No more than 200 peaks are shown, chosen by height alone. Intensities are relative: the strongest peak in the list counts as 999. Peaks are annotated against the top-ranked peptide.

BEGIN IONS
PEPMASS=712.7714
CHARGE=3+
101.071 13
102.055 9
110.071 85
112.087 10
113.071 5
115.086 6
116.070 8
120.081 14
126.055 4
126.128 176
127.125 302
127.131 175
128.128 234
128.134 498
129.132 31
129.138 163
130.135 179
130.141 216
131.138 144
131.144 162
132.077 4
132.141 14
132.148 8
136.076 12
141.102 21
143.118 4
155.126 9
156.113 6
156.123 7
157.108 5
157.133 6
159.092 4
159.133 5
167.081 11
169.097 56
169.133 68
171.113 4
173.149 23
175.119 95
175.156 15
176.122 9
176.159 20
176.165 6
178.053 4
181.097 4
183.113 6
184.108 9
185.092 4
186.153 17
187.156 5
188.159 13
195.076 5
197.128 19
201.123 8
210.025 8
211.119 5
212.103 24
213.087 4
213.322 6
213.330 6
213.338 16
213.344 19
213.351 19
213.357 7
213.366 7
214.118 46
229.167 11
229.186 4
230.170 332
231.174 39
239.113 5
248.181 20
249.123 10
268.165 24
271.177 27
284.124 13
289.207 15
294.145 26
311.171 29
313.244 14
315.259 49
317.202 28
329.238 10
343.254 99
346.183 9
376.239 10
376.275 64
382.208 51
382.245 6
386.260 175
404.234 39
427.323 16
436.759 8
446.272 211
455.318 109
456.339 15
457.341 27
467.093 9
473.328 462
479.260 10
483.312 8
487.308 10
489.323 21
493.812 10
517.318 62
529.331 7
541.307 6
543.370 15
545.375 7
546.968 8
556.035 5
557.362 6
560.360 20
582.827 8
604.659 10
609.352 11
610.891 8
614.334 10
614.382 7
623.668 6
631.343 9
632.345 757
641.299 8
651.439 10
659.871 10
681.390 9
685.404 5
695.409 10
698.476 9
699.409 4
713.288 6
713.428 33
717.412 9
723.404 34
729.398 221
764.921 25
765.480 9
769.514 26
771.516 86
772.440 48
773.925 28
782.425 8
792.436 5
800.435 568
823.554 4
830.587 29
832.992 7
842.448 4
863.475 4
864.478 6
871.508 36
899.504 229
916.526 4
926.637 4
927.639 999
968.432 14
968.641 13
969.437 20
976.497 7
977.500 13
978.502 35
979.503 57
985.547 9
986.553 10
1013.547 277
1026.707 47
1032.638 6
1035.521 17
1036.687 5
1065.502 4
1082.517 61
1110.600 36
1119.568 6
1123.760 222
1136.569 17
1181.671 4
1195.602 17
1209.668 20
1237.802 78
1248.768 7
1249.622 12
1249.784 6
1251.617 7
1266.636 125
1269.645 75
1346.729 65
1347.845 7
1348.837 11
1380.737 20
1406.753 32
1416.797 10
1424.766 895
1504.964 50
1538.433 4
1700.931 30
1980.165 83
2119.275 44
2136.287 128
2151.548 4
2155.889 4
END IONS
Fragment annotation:
reporter 126.128
reporter 127.125
reporter 127.131
reporter 128.128
reporter 128.134
reporter 129.132
reporter 129.138
reporter 130.135
reporter 130.141
reporter 131.138
reporter 131.144
reporter isotope 132.141
reporter isotope 132.148
PA-CO internal 141.102
AV-CO internal 143.118
PA internal 169.097
PV-CO internal 169.133
AV internal 171.113
SL-H2O internal 183.113
NP-CO internal 184.108
DP-CO internal 185.092
PV internal 197.128
SL internal 201.123
NP internal 212.103
DP internal 213.087
VN internal 214.118
whole tag 230.170
whole tag isotope 231.174
PAV internal 268.165
DPA internal 284.124
a1 289.207
VNP internal 311.171
b1 317.202
a2 376.239
y1 376.275
PAVN internal 382.208
b2 404.234
y2-H2O 455.318
y2 473.328
PAVNP internal 479.260
a3 489.323
b3 517.318
y7-NH3^2+ 610.891
b4-H2O 614.334
b4 632.345
PVPK(tmt) internal 651.439
b5 729.398
a6 772.440
b6-H2O 782.425
b6 800.435
y3 830.587
a7 871.508
b7 899.504
y4 927.639
a8 985.547
a8 isotope 986.553
b8 1013.547
y5 1026.707
b9 1110.600
y6 1123.760
a10 1181.671
b10 1209.668
y7 1237.802
y10 1504.964
precursor 2136.287
Sequences that fit:
  (tmt)-SSLDPAVNPVPK(tmt)PK(tmt), 99%
PTMs: a TMT 6/10/11-plex tag on the N-terminus, a TMT 6/10/11-plex tag on K12 and a TMT 6/10/11-plex tag on K14 | Formula: C89[13C]12H169N20[15N]3O26 | Precursor mass error: +0.0 ppm | Matched intensity: 69% | Protein: DENN domain-containing protein 2B (DENND2B, P78524) | Position in protein: 378-391 | Protein's organism: Homo sapiens | Observed mass: 2135.292 Da | Residues the ladder does not order: none

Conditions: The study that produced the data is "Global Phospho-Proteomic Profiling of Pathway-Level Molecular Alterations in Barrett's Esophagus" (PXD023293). Sample from Homo sapiens. Sample details: material: esophageal biopsy; multiplexed: Barrett's esophagus, paired adjacent normal and non-Barrett's control biopsies. The proteins were cleaved with trypsin. Instrument | Q Exactive HF-X. Where isotope peaks gave a fragment's charge, it was converted to its singly charged m/z.